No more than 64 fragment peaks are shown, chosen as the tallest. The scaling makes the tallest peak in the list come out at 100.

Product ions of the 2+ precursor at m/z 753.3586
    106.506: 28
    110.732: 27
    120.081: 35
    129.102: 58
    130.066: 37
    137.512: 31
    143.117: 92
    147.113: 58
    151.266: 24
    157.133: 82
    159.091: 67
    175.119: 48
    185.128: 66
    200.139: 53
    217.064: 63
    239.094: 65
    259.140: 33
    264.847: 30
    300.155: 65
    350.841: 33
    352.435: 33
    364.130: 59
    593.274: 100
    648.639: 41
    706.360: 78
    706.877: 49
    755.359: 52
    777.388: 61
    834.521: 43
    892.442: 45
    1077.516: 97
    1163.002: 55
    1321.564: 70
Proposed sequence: LADEWNALSETEK
Conf.: 99%
Formula: C65H100N16O25
Calculated monoisotopic mass: 1504.7046 Da
Precursor error: -1.3 ppm
Share of listed intensity explained: 41%
Bonds covered: 7 of 12
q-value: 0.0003
Organism: Candida albicans
Residues the ladder does not order: L1-A2, W5-N6, S9-E12
Assigned peaks:
  147.113 y1
  593.274 y5
  706.360 y6
  777.388 y7
  1077.516 y9
  185.128 b2
  300.155 b3
  129.102 y1-H2O
  157.133 a2
  159.091 imm W

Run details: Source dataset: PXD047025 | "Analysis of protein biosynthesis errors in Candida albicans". The sample under study is from Candida albicans. Recorded for this sample: strain: T0; genotype: wild type; material: cells; medium: YPD; time: exponential phase (OD 1.0-1.5). Protein digestion was performed with trypsin. Instrument of acquisition: Q Exactive.